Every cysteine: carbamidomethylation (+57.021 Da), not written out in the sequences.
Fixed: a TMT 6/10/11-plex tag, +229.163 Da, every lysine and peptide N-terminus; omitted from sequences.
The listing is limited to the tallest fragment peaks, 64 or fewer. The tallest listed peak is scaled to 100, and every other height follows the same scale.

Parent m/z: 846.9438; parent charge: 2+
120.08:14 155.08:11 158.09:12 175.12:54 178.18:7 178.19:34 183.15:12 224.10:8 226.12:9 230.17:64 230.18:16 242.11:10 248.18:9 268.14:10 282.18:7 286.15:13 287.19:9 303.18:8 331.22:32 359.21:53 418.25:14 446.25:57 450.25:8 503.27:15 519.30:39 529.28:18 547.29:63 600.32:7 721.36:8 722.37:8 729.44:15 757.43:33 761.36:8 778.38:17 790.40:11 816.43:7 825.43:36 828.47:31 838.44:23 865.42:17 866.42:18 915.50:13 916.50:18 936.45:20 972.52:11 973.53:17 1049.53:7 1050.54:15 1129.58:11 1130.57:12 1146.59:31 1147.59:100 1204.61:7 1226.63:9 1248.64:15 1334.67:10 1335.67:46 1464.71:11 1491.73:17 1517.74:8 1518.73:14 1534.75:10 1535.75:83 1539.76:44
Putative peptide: ESTPLASGPSSFQR [very strong]
Chemical formula: C70[13C]4H118N19[15N]O25; Bond coverage: 11 of 13; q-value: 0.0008; Source protein: Smoothelin (SMTN, P53814); Location: 313-326; Taxon: Homo sapiens; Residues the ladder does not order: P9-S11
Ions assigned:
m/z 120.08: imm F
m/z 155.08: internal-GP
m/z 158.09: y1-NH3
m/z 175.12: y1
m/z 224.10: internal-SGP-H2O
m/z 230.17: whole tag
m/z 242.11: internal-SGP
m/z 282.18: internal-PLA
m/z 286.15: y2-NH3
m/z 303.18: y2
m/z 331.22: a1
m/z 359.21: b1
m/z 418.25: a2
m/z 446.25: b2
m/z 450.25: y3
m/z 519.30: a3
m/z 529.28: b3-H2O
m/z 547.29: b3
m/z 721.36: y6
m/z 729.44: a5
m/z 757.43: b5
m/z 761.36: y7-NH3
m/z 778.38: y7
m/z 828.47: b6
m/z 838.44: prec-NH3++
m/z 865.42: y8
m/z 866.42: y8 13C
m/z 915.50: b7
m/z 936.45: y9
m/z 972.52: b8
m/z 1049.53: y10
m/z 1146.59: y11
m/z 1334.67: y13

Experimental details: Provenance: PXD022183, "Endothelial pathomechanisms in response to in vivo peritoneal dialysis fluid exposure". Species of origin: Homo sapiens. Protein digestion was performed with trypsin. Fragmentation by HCD; spectra measured on Q Exactive.